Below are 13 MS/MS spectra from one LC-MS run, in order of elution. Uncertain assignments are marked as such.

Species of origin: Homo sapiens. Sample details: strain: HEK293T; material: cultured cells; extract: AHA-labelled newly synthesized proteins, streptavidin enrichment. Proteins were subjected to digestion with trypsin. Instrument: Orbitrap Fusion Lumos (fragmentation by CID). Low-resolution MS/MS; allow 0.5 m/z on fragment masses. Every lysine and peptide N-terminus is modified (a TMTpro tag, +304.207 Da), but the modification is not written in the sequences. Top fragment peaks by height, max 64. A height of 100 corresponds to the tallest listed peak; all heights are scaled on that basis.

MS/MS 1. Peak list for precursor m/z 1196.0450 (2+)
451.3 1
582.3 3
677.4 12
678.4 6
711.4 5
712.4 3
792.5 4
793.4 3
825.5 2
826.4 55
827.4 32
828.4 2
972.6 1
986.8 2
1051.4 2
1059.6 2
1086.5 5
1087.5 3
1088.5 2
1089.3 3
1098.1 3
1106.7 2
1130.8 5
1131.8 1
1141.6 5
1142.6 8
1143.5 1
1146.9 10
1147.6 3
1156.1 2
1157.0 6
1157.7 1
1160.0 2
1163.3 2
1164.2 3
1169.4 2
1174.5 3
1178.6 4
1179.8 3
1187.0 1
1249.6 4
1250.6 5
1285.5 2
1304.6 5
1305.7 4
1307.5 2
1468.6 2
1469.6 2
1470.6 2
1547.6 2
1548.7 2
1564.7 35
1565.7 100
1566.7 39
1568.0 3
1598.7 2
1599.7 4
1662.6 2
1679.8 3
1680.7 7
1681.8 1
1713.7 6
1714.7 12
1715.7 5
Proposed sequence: GGYEDPYYGYEDFQ[Deamidated]VGAR
Estimated confidence: weak
Alternative assignments: GGYEDPYYGYEDFQVGAR isolated at M+1 [very weak]
The 1 Da shift has two readings: isotope or deamidation.
Taxon: Homo sapiens
Peaks accounted for under the best match: 582.3 is b3+, 678.4 is y6+, 711.4 is b4+, 712.4 is b4+ 13C, 793.4 is y7+, 826.4 is b5+, 827.4 is b5+ 13C, 1086.5 is b7+, 1087.5 is b7+ 13C, 1142.6 is y10+, 1143.5 is y10+ 13C, 1249.6 is b8+, 1469.6 is b10+, 1470.6 is b10+ 13C, 1547.6 is y13-H2O+, 1565.7 is y13+, 1566.7 is y13+ 13C, 1598.7 is b11+, 1680.7 is y14+, 1681.8 is y14+ 13C, 1713.7 is b12+

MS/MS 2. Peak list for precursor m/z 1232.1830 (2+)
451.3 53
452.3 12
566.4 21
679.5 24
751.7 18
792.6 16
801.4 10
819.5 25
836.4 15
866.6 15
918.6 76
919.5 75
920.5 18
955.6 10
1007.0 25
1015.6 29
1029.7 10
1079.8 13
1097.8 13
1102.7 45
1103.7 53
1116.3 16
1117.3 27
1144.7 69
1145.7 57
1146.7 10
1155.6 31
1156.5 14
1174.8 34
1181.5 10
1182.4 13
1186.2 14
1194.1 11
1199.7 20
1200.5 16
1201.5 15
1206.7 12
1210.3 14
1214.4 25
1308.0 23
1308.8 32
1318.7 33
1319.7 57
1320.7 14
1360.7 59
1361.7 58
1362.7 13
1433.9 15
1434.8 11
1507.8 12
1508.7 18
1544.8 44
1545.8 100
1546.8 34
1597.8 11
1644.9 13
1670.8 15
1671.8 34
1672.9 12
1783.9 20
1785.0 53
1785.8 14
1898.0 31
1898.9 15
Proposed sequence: PSTASAVPELATDPELEK
Estimated confidence: strong
Alternative assignments: EKYDTDFYILDK isolated at M+1 [very weak]
More than one peptide fits the precursor and some of the fragments.
Calculated mass: 2462.3401 Da | Share of listed intensity explained: 35% | Taxon: Homo sapiens
Peaks accounted for under the best match: 451.3 is y1+, 452.3 is y1+ 13C, 801.4 is b6-H2O+, 819.5 is b6+, 918.6 is b7+, 1015.6 is b8+, 1144.7 is b9+, 1145.7 is b9+ 13C, 1206.7 is y8+, 1319.7 is y9+, 1320.7 is y9+ 13C, 1544.8 is b13+, 1545.8 is y11+, 1546.8 is y11+ 13C, 1644.9 is y12+

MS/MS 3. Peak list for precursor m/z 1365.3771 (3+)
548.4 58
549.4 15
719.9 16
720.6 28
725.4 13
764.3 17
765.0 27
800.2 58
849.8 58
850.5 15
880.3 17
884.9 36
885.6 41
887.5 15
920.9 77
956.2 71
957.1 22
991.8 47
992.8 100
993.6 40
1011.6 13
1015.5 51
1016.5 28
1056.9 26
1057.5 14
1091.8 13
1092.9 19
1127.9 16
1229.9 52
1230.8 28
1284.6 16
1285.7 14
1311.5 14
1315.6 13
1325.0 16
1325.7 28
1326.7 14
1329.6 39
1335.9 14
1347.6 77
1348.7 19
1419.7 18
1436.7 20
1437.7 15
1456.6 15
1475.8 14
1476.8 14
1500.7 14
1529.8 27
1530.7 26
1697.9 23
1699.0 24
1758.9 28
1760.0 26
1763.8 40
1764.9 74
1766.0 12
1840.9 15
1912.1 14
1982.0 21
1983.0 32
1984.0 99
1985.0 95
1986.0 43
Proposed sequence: QYYQQPTATAAAVAAAAQPQPSVAETYYQTAPK isolated at M+1
Estimated confidence: moderate
Alternative assignments: QYYQQ[Deamidated]PTATAAAVAAAAQPQPSVAETYYQTAPK [very weak]
The 1 Da shift has two readings: isotope or deamidation.
Taxon: Homo sapiens
Peaks accounted for under the best match: 548.4 is y2+, 549.4 is y2+ 13C, 720.6 is y4+, 884.9 is b14++, 887.5 is b4+, 956.2 is b16++, 991.8 is b17++, 992.8 is y15++, 1011.6 is y6+, 1015.5 is b5+, 1016.5 is b5+ 13C, 1056.9 is y16++, 1127.9 is y18++, 1284.6 is b8+, 1285.7 is b8+ 13C, 1456.6 is b10+, 1475.8 is y10+, 1476.8 is y10+ 13C, 1697.9 is b13+, 1699.0 is b13+ 13C, 1758.9 is y13+, 1760.0 is y13+ 13C, 1982.0 is b17+, 1984.0 is y15+, 1985.0 is y15+ 13C

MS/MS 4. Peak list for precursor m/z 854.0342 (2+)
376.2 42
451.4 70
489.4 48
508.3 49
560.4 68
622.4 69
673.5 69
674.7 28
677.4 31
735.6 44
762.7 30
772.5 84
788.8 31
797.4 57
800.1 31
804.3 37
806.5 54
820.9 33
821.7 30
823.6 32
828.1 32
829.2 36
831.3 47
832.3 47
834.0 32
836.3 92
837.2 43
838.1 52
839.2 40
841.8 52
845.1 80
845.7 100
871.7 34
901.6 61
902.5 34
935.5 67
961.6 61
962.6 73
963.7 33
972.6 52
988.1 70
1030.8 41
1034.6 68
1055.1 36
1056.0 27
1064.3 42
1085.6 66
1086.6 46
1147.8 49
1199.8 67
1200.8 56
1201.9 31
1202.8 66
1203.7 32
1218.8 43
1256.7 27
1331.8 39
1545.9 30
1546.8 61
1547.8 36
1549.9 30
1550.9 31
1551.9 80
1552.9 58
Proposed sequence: ALAIVEALNGK
Estimated confidence: very strong
Alternative assignments: none
Calculated mass: 1706.0588 Da | Share of listed intensity explained: 40% | Taxon: Homo sapiens
Peaks accounted for: 376.2 is b1+, 451.4 is y1+, 489.4 is b2+, 508.3 is y2+, 560.4 is b3+, 622.4 is y3+, 673.5 is b4+, 674.7 is b4+ 13C, 735.6 is y4+, 772.5 is b5+, 806.5 is y5+, 845.1 is precursor-H2O++, 901.6 is b6+, 902.5 is b6+ 13C, 935.5 is y6+, 972.6 is b7+, 1034.6 is y7+, 1147.8 is y8+, 1199.8 is b9+, 1200.8 is b9+ 13C, 1218.8 is y9+, 1256.7 is b10+, 1331.8 is y10+

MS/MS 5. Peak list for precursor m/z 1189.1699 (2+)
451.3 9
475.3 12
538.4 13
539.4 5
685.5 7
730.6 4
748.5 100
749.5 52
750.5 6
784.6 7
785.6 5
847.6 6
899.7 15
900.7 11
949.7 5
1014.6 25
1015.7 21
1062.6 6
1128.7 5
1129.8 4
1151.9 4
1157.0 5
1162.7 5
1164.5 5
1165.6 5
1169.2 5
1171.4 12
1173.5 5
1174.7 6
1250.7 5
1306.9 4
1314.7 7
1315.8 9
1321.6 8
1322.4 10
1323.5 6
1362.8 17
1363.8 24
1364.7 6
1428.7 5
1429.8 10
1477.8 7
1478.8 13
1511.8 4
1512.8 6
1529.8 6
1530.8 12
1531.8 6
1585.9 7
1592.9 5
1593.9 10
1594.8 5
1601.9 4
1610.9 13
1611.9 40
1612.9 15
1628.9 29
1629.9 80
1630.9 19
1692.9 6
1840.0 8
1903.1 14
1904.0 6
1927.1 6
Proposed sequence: GLPLVDDGGWN[Deamidated]TVPISK
Estimated confidence: weak
Alternative assignments: none
Peaks accounted for: 451.3 is y1+, 475.3 is b2+, 538.4 is y2+, 539.4 is y2+ 13C, 685.5 is b4+, 730.6 is y4-H2O+, 748.5 is y4+, 749.5 is y4+ 13C, 784.6 is b5+, 847.6 is y5+, 899.7 is b6+, 1014.6 is b7+, 1015.7 is b7+ 13C, 1128.7 is b9+, 1129.8 is b9+ 13C, 1306.9 is y9+, 1314.7 is b10+, 1363.8 is y10+, 1364.7 is y10+ 13C, 1429.8 is b11+, 1478.8 is y11+, 1512.8 is b12-H2O+, 1530.8 is b12+, 1531.8 is b12+ 13C, 1593.9 is y12+, 1594.8 is y12+ 13C, 1601.9 is a13+, 1611.9 is b13-H2O+, 1629.9 is b13+, 1630.9 is b13+ 13C, 1692.9 is y13+, 1840.0 is b15+, 1903.1 is y15+, 1904.0 is y15+ 13C, 1927.1 is b16+

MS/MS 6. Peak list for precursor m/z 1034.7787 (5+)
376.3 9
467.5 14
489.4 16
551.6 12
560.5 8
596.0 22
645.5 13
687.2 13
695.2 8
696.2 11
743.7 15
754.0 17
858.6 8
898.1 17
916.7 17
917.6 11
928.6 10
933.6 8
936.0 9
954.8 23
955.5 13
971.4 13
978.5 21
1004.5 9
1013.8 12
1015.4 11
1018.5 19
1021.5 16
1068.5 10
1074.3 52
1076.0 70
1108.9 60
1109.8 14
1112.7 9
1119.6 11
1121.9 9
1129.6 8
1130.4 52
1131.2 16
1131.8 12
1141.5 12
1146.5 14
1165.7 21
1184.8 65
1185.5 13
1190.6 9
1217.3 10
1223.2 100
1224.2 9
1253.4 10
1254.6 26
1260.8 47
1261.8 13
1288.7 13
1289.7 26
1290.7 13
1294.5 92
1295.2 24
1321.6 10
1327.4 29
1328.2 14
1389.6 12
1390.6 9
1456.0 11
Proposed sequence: AISNNEADAVTLDGGLVYEAGLKPNNLKPVVAEFHGTK isolated at M+1
Estimated confidence: weak
Alternative assignments: AISNNEADAVTLDGGLVYEAGLKPNN[Deamidated]LKPVVAEFHGTK [very weak]; AISNNEADAVTLDGGLVYEAGLKPN[Deamidated]NLKPVVAEFHGTK [very weak]
The 1 Da shift has two readings: isotope or deamidation.
Taxon: Bos taurus
Peaks accounted for under the best match: 376.3 is b1+, 489.4 is b2+, 933.6 is b6+, 978.5 is y19+++, 1004.5 is b7+, 1021.5 is y20+++, 1076.0 is y21+++, 1108.9 is y22+++, 1119.6 is b8+, 1130.4 is y15++, 1184.8 is y25+++, 1190.6 is b9+, 1223.2 is y26+++, 1260.8 is y27+++, 1289.7 is b10+, 1290.7 is b10+ 13C, 1294.5 is y28+++, 1327.4 is y29+++, 1456.0 is b23++ or y33+++

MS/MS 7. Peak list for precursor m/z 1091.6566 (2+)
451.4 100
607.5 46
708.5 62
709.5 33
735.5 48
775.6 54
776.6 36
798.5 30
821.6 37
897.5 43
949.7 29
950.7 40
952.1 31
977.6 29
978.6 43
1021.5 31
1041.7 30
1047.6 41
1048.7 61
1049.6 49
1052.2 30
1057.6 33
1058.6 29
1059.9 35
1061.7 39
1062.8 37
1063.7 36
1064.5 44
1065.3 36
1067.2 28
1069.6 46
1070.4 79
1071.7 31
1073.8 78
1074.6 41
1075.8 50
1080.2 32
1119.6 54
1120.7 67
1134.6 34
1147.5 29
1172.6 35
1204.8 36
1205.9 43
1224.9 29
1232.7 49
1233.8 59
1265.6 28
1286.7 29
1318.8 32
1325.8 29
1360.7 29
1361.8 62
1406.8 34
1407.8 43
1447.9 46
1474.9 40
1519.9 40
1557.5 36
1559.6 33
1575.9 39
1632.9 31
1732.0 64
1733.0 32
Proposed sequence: TLTDELAALQ[Deamidated]ITGVK
Estimated confidence: strong
Alternative assignments: none
Calculated mass: 2181.2753 Da | Share of listed intensity explained: 41% | Taxon: Homo sapiens
Peaks accounted for: 451.4 is y1+, 607.5 is y3+, 708.5 is y4+, 709.5 is y4+ 13C, 735.5 is b4+, 821.6 is y5+, 949.7 is a6+, 950.7 is y6+, 977.6 is b6+, 1048.7 is b7+, 1049.6 is b7+ 13C, 1063.7 is y7+, 1119.6 is b8+, 1134.6 is y8+, 1205.9 is y9+, 1232.7 is b9+, 1318.8 is y10+, 1361.8 is b10+, 1447.9 is y11+, 1474.9 is b11+, 1575.9 is b12+, 1632.9 is b13+, 1732.0 is b14+, 1733.0 is b14+ 13C

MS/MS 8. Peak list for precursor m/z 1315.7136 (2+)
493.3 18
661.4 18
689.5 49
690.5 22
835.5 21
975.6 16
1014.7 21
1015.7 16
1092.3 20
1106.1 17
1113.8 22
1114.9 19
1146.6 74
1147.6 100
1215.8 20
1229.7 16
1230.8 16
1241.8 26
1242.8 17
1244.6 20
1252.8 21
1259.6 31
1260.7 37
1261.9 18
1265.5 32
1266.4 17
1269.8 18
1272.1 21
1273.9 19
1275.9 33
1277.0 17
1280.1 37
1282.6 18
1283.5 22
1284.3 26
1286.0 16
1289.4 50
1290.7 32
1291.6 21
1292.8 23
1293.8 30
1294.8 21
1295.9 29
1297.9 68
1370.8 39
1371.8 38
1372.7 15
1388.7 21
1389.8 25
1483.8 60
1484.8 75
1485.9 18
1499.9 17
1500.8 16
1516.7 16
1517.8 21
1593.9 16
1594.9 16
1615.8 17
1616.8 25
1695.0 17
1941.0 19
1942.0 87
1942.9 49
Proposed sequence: STPVPEVVQELPLTSPVDDFR isolated at M+1
Estimated confidence: moderate
Alternative assignments: STPVPEVVQ[Deamidated]ELPLTSPVDDFR [very weak]
The 1 Da shift has two readings: isotope or deamidation.
Taxon: Homo sapiens
Peaks accounted for under the best match: 493.3 is b2+, 661.4 is a4+, 689.5 is b4+, 690.5 is b4+ 13C, 835.5 is y7+, 1014.7 is b7+, 1015.7 is b7+ 13C, 1113.8 is b8+, 1114.9 is b8+ 13C, 1146.6 is y10+, 1241.8 is b9+, 1242.8 is b9+ 13C, 1259.6 is y11+, 1370.8 is b10+, 1371.8 is b10+ 13C, 1388.7 is y12+, 1483.8 is b11+, 1499.9 is y13-NH3+, 1500.8 is y13-NH3+ 13C, 1516.7 is y13+, 1615.8 is y14+, 1941.0 is y17+

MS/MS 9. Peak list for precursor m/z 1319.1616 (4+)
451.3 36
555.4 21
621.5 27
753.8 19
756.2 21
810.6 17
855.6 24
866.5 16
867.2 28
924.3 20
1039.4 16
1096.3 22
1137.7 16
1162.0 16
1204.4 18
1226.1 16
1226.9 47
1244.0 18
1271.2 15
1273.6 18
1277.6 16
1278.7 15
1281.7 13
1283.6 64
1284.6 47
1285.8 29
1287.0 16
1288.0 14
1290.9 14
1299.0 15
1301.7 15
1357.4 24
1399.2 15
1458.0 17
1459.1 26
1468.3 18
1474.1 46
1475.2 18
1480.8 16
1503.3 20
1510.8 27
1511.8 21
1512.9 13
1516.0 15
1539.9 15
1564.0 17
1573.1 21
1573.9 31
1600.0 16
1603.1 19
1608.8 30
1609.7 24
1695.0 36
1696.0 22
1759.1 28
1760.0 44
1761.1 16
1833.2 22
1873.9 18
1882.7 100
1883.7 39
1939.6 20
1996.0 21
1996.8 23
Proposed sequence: TASIKPEVALLDTQDMEN[Deamidated]M[Oxidation]SDDDGWEFVNLGDQQSFGIK
Estimated confidence: very weak
Alternative assignments: TASIKPEVALLDTQDMENM[Oxidation]SDDDGWEFVNLGDQQSFGIK isolated at M+1 [very weak]; TASIKPEVALLDTQ[Deamidated]DMENM[Oxidation]SDDDGWEFVNLGDQQSFGIK [very weak]; TASIKPEVALLDTQ[Deamidated]DM[Oxidation]ENMSDDDGWEFVNLGDQQSFGIK [very weak]
Peaks accounted for under the best match: 451.3 is y1+, 555.4 is b5++, 621.5 is y3+, 753.8 is b9++, 756.2 is y11++, 855.6 is y5+, 866.5 is b11++, 924.3 is b12++, 1096.3 is b15++, 1162.0 is b16++, 1226.9 is y8+, 1283.6 is y9+, 1284.6 is y9+ 13C, 1357.4 is b19++, 1510.8 is y11+, 1511.8 is y11+ 13C, 1516.0 is b22++, 1573.1 is b23++, 1600.0 is y25++ or y37+++, 1695.0 is b25++, 1833.2 is b27++, 1882.7 is b28++, 1939.6 is b29++, 1996.0 is b30++

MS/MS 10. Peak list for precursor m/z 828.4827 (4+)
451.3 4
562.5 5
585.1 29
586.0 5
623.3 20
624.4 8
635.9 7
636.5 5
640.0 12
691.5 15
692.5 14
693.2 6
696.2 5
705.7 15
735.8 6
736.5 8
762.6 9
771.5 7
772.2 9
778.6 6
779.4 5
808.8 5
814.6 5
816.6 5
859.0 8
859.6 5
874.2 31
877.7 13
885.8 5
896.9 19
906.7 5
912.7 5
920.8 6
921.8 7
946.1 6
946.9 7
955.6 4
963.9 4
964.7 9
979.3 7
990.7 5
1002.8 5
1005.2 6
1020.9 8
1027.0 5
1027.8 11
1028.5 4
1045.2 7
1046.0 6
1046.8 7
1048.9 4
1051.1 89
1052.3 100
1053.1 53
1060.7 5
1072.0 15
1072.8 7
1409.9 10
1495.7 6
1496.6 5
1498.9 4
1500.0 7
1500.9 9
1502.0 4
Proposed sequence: AVTDKFLSAIVSSVDKIPYGMR isolated at M+1
Estimated confidence: very strong
Alternative assignments: none
Calculated mass: 3308.8988 Da | Share of listed intensity explained: 28% | Taxon: Homo sapiens
Peaks accounted for: 562.5 is b5++, 585.1 is y7++, 623.3 is y5+, 624.4 is y5+ 13C, 691.5 is b4+, 736.5 is y6+, 762.6 is b9-H2O++, 859.0 is b16+++, 874.2 is y18+++, 877.7 is b11++, 896.9 is b17+++, 920.8 is y14++, 964.7 is b13++, 1020.9 is y16++, 1072.0 is b15++

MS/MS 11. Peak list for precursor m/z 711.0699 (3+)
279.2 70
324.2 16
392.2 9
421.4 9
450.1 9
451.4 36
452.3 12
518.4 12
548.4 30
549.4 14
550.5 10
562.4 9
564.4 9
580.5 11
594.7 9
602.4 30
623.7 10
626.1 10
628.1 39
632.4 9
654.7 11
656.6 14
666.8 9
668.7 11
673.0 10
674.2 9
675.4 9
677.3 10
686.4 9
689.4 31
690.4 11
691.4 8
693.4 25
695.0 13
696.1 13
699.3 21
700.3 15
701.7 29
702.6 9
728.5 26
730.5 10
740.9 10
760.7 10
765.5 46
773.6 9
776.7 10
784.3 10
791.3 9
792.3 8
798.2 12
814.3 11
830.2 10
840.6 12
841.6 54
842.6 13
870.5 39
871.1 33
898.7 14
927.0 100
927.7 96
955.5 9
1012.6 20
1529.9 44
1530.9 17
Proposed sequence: VNPILGPQMFQPILPY
Estimated confidence: very strong
Alternative assignments: none
Calculated mass: 2130.1872 Da | Share of listed intensity explained: 45% | Taxon: Homo sapiens
Peaks accounted for: 279.2 is y2+, 392.2 is y3+, 518.4 is b2+, 562.4 is b8++, 602.4 is y5+, 628.1 is b9++, 701.7 is b10++, 728.5 is b4+, 730.5 is y6+, 765.5 is b11++, 814.3 is b12++, 841.6 is b5+, 842.6 is b5+ 13C, 870.5 is b13++, 898.7 is b6+, 927.0 is b14++, 1529.9 is b11+, 1530.9 is b11+ 13C

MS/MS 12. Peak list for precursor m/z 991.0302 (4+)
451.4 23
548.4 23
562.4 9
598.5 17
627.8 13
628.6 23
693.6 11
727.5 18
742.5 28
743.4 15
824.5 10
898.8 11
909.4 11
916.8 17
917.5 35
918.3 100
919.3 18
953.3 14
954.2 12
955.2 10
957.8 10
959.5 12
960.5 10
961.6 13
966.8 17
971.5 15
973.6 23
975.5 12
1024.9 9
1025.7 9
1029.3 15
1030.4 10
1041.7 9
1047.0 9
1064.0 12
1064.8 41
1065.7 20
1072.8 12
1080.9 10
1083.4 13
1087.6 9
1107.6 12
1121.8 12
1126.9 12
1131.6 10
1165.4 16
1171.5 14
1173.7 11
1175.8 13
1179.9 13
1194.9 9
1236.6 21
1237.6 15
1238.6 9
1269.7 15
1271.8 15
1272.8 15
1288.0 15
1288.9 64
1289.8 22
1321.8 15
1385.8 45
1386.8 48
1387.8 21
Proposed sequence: DFGSIFSTLLPGANAM[Oxidation]LAPPEGQTVLDGLEFK isolated at M+1
Estimated confidence: moderate
Alternative assignments: DFGSIFSTLLPGAN[Deamidated]AM[Oxidation]LAPPEGQTVLDGLEFK [very weak]; DFGSIFSTLLP[Oxidation]GANAMLAPPEGQTVLDGLEFK isolated at M+1 [very weak]
Taxon: Homo sapiens
Peaks accounted for under the best match: 451.4 is y1+, 598.5 is y2+, 727.5 is y3+, 824.5 is b5+, 917.5 is y14++, 971.5 is b6+, 1083.4 is y17++, 1175.8 is y19++, 1385.8 is b10+, 1386.8 is b10+ 13C

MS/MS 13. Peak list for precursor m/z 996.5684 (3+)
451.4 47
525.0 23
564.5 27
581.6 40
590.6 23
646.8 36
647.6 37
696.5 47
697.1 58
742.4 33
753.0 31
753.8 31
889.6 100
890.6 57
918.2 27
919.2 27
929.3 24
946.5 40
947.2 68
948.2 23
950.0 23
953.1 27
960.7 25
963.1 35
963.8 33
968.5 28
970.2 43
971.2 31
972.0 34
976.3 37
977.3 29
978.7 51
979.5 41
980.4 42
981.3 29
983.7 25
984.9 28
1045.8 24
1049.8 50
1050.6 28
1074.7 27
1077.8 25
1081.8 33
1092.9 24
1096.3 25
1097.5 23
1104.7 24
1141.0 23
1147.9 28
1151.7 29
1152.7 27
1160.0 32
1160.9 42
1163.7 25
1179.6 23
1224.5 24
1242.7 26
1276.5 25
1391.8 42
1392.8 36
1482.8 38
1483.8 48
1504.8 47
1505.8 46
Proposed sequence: SSELEESLLVLPFSYVPDILK isolated at M+1
Estimated confidence: strong
Alternative assignments: none
Calculated mass: 2985.6811 Da | Share of listed intensity explained: 30% | Taxon: Homo sapiens
Peaks accounted for: 451.4 is y1+, 564.5 is y2+, 696.5 is b10++, 742.4 is y10++, 753.0 is b11++, 889.6 is y5+, 890.6 is y5+ 13C, 1049.8 is b16++, 1151.7 is y7+, 1179.6 is b8+, 1391.8 is b10+, 1392.8 is b10+ 13C, 1482.8 is y10+, 1504.8 is b11+, 1505.8 is b11+ 13C